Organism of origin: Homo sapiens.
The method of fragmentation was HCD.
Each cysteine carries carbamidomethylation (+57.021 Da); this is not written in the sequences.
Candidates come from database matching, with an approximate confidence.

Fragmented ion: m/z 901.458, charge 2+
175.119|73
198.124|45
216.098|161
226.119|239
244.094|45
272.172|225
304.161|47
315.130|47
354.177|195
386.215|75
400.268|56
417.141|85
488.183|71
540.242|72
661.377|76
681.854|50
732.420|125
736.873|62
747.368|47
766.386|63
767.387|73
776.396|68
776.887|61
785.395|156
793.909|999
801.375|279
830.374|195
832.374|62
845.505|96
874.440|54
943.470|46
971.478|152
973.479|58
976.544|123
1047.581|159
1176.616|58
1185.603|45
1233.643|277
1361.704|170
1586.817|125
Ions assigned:
175.119  y1
272.172  y2
400.268  y3
661.377  y5
732.420  y6
845.505  y7
976.544  y8
1047.581  y9
1176.616  y10
1233.643  y11
1361.704  y12
1586.817  y14
793.909  y14(2+)
216.098  b2
736.873  y13-17(2+)
785.395  y14-17(2+)
198.124  int QP-28
226.119  int QP
315.130  int QGE
354.177  int QPQ
540.242  int PQQGE
Best hit: SQPQQGEAMLANFKPR, 0.99
Modifications: none; Protein: Gigaxonin (GAN, Q9H2C0); Residues: 254-269; Organism: Homo sapiens